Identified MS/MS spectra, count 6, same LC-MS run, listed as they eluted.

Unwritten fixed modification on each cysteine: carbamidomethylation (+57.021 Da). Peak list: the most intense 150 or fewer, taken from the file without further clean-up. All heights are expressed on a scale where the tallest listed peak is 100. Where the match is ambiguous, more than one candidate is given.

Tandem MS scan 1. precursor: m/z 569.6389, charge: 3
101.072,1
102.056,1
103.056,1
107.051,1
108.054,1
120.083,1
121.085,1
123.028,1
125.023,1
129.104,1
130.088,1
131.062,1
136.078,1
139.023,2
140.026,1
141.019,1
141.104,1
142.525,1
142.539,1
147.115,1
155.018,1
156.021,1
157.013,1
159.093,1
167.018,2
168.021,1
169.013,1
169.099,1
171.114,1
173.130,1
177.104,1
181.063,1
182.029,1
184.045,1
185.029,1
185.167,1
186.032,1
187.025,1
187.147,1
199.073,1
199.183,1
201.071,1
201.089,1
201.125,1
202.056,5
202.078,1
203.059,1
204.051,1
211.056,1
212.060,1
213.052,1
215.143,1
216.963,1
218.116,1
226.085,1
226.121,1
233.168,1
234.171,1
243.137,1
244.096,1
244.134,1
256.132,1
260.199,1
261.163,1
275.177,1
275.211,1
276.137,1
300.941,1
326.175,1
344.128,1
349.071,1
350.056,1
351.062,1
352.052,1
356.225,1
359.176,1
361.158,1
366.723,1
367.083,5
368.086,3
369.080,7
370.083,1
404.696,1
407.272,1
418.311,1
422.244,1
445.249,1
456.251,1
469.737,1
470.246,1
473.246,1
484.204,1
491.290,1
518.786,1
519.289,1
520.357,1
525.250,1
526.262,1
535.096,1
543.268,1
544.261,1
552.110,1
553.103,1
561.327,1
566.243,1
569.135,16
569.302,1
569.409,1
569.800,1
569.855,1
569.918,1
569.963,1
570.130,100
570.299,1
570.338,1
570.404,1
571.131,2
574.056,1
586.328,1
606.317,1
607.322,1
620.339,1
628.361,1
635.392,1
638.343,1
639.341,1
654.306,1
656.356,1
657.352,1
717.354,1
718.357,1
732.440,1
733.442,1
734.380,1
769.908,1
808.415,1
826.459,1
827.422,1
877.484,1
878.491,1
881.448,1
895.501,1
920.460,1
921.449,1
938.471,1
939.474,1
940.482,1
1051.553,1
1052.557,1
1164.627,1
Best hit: PASWTLIGFQDTDKK (confidence 90%)
Elemental formula: C78H119N19O24 | Precursor mass error: +16.0 ppm | Cleavages seen: 11 of 14
What each peak is: y1 at 147.115; y2 at 275.211; y4 at 491.290; y5 at 606.317; y6 at 734.380; y7 at 881.448; y8 at 938.471; y8++ at 469.737; y9 at 1051.553; y10 at 1164.627; y13++ at 769.908; b2 at 169.099; b3 at 256.132; b5 at 543.268; b6 at 656.356; b8 at 826.459; y1-H2O at 129.104; y1-NH3 at 130.088; y6-NH3 at 717.354; y6-NH3++ at 359.176; y8-H2O at 920.460; y8-NH3 at 921.449; b5-H2O at 525.250; b6-H2O at 638.343; a2 at 141.104; imm(Q) at 101.072; imm(F) at 120.083; imm(W) at 159.093; imm(F) isotope at 121.085; y5 isotope at 607.322; b6-H2O isotope at 639.341; y6-NH3 isotope at 718.357; y8 isotope at 939.474; y8 2nd isotope at 940.482; y9 isotope at 1052.557

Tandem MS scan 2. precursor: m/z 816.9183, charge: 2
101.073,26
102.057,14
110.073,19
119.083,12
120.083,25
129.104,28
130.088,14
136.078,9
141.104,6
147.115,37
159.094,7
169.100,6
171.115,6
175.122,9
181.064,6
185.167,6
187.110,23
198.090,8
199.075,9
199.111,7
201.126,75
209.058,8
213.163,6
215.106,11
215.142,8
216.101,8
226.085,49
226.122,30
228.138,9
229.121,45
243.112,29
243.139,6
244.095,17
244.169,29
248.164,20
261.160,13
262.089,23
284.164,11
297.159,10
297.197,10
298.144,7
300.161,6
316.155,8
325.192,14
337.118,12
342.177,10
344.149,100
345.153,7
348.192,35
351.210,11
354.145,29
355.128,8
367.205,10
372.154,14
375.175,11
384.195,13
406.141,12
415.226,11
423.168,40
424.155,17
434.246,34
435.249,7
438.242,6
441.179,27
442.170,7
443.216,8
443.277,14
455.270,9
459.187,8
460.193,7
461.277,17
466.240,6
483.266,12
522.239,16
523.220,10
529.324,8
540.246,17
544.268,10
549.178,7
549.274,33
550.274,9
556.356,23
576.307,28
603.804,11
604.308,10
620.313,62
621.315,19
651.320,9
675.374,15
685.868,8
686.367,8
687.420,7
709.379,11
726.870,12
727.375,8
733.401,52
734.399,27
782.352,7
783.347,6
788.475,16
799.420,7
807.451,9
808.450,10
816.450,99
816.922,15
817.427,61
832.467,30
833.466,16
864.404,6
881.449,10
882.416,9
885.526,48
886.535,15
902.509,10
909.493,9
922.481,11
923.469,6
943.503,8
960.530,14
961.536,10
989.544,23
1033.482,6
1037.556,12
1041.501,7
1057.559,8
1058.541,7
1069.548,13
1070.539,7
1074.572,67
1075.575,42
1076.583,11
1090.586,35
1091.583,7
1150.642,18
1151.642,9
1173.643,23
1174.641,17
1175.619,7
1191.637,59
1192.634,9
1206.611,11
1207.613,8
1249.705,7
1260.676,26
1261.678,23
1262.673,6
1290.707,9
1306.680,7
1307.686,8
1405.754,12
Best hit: ENQSVNQVIADWTK at M+1 (confidence 99%)
Elemental formula: C70H110N20O25 | Cleavages seen: 12 of 13
What each peak is: y1 at 147.115; y2 at 248.164; y3 at 434.246; y4 at 549.274; y5 at 620.313; y6 at 733.401; y7 at 832.467; y8 at 960.530; y9 at 1074.572; y10 at 1173.643; y11 at 1260.676; b2 at 244.095; b3 at 372.154; b4 at 459.187; y1-H2O at 129.104; y1-NH3 at 130.088; y8-NH3 at 943.503; y12-H2O++ at 685.868; b2-H2O at 226.085; b3-H2O at 354.145; b3-NH3 at 355.128; b4-H2O at 441.179; b5-H2O at 540.246; b7-H2O at 782.352; a1 at 102.057; a2 at 216.101; internal IAD at 300.161; internal NQVI at 455.270; imm(Q) at 101.073; imm(W) at 159.094; y3 isotope at 435.249; y4 isotope at 550.274; y5 isotope at 621.315; y12-H2O++ isotope at 686.367; y6 isotope at 734.399; y7 isotope at 833.466; y8 isotope at 961.536; y9 isotope at 1075.575; y9 2nd isotope at 1076.583; y10 isotope at 1174.641; y11 isotope at 1261.678; y11 2nd isotope at 1262.673

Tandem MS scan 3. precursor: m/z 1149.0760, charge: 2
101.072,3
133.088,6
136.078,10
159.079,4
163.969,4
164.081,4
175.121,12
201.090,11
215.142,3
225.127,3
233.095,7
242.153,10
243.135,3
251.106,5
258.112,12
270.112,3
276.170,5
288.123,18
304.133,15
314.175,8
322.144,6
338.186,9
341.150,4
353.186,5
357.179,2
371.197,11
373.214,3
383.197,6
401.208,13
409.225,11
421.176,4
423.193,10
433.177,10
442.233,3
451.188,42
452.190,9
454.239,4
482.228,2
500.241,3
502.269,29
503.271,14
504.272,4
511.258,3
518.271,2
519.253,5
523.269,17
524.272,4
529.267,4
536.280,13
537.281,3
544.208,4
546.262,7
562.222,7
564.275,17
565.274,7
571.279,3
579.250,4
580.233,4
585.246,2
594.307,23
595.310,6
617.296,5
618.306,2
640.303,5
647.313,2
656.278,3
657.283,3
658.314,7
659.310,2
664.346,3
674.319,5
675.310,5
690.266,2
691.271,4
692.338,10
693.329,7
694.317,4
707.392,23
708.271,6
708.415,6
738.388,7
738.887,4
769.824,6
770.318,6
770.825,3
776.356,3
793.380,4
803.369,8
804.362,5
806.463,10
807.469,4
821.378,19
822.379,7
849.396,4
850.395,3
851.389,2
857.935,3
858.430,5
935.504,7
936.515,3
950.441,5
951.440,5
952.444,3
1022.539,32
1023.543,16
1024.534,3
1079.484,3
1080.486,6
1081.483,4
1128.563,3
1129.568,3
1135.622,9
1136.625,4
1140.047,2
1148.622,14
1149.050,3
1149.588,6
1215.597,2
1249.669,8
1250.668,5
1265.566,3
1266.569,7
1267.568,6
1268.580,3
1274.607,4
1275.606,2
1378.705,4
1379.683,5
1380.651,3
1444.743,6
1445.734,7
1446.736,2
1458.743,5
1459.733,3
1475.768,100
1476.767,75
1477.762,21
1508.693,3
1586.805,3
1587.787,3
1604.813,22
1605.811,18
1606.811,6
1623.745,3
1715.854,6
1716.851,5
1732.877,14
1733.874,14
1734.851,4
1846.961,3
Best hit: YSAEIQEPENISEVLANAYR at M+1 (confidence 99%)
Elemental formula: C100H154N26O36 | Cleavages seen: 18 of 19
What each peak is: y1 at 175.121; y2 at 338.186; y3 at 409.225; y4 at 523.269; y5 at 594.307; y6 at 707.392; y7 at 806.463; y8 at 935.504; y9 at 1022.539; y10 at 1135.622; y11 at 1249.669; y12 at 1378.705; y13 at 1475.768; y13++ at 738.388; y14 at 1604.813; y15 at 1732.877; b2 at 251.106; b3 at 322.144; b4 at 451.188; b5 at 564.275; b6 at 692.338; b7 at 821.378; b11 at 1274.607; y13-NH3 at 1458.743; y14-H2O at 1586.805; y14-NH3 at 1587.787; y15-NH3 at 1715.854; y15-H2O++ at 857.935; y15-NH3++ at 858.430; b2-H2O at 233.095; b3-H2O at 304.133; b4-H2O at 433.177; b5-H2O at 546.262; b6-H2O at 674.319; b6-NH3 at 675.310; b7-H2O at 803.369; a4 at 423.193; a5 at 536.280; a7 at 793.380; internal SA at 159.079; internal AE at 201.090; internal EI-CO at 215.142; internal EI-H2O at 225.127; internal IQ at 242.153; internal EI at 243.135; internal QE at 258.112; internal SAE-H2O at 270.112; internal SAE at 288.123; internal AEI at 314.175; internal PEN at 341.150; internal EIQ-H2O at 353.186; internal ENI at 357.179; internal EIQ at 371.197; internal SAEI at 401.208; internal AEIQ at 442.233; internal PENI at 454.239; internal EIQE at 500.241; imm(Q) at 101.072; imm(Y) at 136.078; b4 isotope at 452.190; y4 isotope at 524.272; a5 isotope at 537.281; b5 isotope at 565.274; y5 isotope at 595.310; y13++ isotope at 738.887; y7 isotope at 807.469; b7 isotope at 822.379; y8 isotope at 936.515; y9 isotope at 1023.543; y10 isotope at 1136.625; y11 isotope at 1250.668; b11 isotope at 1275.606; y13 isotope at 1476.767; y13 2nd isotope at 1477.762; y14 isotope at 1605.811; y14 2nd isotope at 1606.811; y15-NH3 isotope at 1716.851; y15 isotope at 1733.874

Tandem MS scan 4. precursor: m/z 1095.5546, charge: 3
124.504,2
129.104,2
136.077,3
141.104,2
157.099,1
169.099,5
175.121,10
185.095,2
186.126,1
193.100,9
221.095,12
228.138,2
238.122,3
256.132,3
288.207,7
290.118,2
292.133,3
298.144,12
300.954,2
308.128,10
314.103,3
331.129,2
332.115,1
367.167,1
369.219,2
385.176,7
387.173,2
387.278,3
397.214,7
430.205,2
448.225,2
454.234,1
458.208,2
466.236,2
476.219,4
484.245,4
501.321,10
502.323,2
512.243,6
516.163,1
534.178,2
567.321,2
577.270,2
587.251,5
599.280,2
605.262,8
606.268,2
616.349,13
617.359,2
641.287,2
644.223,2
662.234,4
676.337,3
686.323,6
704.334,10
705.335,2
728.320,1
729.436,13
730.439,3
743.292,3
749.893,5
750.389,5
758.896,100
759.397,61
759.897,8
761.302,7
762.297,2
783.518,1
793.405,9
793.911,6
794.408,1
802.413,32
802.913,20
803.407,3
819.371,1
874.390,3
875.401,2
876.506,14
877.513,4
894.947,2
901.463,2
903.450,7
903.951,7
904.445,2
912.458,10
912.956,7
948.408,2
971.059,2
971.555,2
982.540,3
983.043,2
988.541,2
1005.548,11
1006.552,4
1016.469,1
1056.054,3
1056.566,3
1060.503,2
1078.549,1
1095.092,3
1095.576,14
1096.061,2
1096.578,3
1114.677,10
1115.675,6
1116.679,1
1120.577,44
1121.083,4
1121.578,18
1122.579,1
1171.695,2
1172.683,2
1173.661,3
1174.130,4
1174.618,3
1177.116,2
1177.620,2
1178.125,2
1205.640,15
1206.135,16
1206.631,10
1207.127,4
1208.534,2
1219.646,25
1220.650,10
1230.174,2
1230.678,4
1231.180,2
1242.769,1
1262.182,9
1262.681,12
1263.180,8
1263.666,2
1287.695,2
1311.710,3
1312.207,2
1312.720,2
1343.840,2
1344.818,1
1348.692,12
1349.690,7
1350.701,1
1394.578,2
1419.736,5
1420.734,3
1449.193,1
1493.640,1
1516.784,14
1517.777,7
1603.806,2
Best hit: DSESDQVIGLEM[Oxidation]GADDYVTKPFSPLTLIAR at M+1 (confidence 90%)
Elemental formula: C143H227N35O51S | Cleavages seen: 14 of 29
What each peak is: y1 at 175.121; y7 at 783.518; y10 at 1114.677; y11 at 1242.769; y12 at 1343.840; y18++ at 982.540; y19++ at 1056.054; y20++ at 1120.577; y21++ at 1177.116; y22++ at 1205.640; y23++ at 1262.182; y24++ at 1311.710; b3 at 332.115; b5 at 534.178; b6 at 662.234; b7 at 761.302; b8 at 874.390; y23-CH4SO++ at 1230.174; b3-H2O at 314.103; b5-H2O at 516.163; b6-H2O at 644.223; b7-H2O at 743.292; internal SDQ at 331.129; imm(Y) at 136.077; y18++ isotope at 983.043; y10 isotope at 1115.675; y10 2nd isotope at 1116.679; y20++ isotope at 1121.083; y21++ isotope at 1177.620; y21++ 2nd isotope at 1178.125; y22++ isotope at 1206.135; y22++ 2nd isotope at 1206.631; y22++ 3rd isotope at 1207.127; y23-CH4SO++ isotope at 1230.678; y23-CH4SO++ 2nd isotope at 1231.180; y23++ isotope at 1262.681; y23++ 2nd isotope at 1263.180; y24++ isotope at 1312.207

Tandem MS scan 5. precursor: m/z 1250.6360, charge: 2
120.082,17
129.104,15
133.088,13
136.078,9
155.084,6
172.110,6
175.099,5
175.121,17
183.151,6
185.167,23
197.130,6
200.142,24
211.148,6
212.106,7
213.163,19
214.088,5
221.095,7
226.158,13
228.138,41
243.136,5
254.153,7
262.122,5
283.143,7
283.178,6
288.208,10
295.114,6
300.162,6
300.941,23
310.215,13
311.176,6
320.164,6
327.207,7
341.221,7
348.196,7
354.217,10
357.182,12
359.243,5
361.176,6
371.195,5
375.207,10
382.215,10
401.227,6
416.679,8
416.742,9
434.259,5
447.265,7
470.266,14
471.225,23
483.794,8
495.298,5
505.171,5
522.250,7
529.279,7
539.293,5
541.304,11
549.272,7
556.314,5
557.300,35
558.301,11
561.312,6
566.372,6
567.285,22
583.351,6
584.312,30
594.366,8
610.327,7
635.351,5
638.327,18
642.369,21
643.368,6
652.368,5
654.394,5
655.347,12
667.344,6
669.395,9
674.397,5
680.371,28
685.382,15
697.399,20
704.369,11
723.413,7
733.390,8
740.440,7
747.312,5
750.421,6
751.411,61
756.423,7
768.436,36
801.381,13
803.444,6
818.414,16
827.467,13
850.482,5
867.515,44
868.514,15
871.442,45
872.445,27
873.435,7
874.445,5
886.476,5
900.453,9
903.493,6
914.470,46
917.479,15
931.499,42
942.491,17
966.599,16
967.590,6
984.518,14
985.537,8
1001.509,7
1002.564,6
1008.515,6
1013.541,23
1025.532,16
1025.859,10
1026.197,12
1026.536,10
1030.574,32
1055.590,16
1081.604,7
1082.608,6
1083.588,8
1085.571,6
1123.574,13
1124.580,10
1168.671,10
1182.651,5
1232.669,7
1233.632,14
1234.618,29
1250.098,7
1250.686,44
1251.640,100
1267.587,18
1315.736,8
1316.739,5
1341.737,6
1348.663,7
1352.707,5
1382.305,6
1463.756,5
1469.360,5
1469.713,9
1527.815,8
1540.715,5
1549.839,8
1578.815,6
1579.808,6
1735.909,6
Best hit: NIFM[Oxidation]NQDASFFILDAAKPVLND at M+1 (confidence 95%)
Elemental formula: C113H171N27O35S | Cleavages seen: 14 of 21
What each peak is: y3 at 361.176; y5 at 557.300; y6 at 685.382; y7 at 756.423; y8 at 827.467; y9 at 942.491; y10 at 1055.590; y11 at 1168.671; y12 at 1315.736; y14 at 1549.839; y16 at 1735.909; b2 at 228.138; b3 at 375.207; b4 at 522.250; y5-H2O at 539.293; b6-NH3 at 747.312; b11-CH4SO at 1267.587; b13-NH3 at 1540.715; a2 at 200.142; imm(F) at 120.082; y5 isotope at 558.301; y12 isotope at 1316.739

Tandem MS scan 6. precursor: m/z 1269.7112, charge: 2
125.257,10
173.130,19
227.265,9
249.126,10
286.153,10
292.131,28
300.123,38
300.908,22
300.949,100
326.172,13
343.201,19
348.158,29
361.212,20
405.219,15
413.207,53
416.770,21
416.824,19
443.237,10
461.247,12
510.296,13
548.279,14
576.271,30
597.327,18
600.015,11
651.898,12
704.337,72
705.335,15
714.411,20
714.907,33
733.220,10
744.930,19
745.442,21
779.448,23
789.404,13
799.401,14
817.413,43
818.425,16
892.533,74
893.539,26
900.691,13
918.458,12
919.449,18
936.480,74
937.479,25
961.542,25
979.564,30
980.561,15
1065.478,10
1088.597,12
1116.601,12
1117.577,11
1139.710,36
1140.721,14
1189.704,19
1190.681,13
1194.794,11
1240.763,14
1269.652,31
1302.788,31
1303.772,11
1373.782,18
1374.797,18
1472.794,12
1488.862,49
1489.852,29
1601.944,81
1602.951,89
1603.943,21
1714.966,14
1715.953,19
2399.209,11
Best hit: LIVTSHGAISPLLADIPSDLYQLT at M+1 (confidence 90%)
Elemental formula: C116H189N27O36 | Cleavages seen: 8 of 23
What each peak is: y3 at 361.212; y8 at 936.480; b8 at 779.448; b9 at 892.533; b10 at 979.564; b12 at 1189.704; b13 at 1302.788; b13++ at 651.898; b15 at 1488.862; b15++ at 744.930; b16 at 1601.944; y3-H2O at 343.201; y8-H2O at 918.458; y8-NH3 at 919.449; internal PSD at 300.123; internal DIP at 326.172; internal LYQ at 405.219; internal DIPS at 413.207; internal PLLAD at 510.296; internal PSDLY at 576.271; b9 isotope at 893.539; y8 isotope at 937.479; b10 isotope at 980.561; b15 isotope at 1489.852; b16 isotope at 1602.951; b16 2nd isotope at 1603.943

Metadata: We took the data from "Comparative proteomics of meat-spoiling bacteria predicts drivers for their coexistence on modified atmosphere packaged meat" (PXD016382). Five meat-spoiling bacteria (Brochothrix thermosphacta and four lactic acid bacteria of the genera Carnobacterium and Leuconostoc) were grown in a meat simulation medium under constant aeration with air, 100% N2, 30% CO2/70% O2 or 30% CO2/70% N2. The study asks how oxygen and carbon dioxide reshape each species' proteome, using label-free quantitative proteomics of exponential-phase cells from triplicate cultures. Experimental condition: material: bacterial cells; medium: meat simulation medium; time: exponential growth phase. Protease: trypsin. Mass spectrometer Q Exactive HF-X, fragmentation HCD.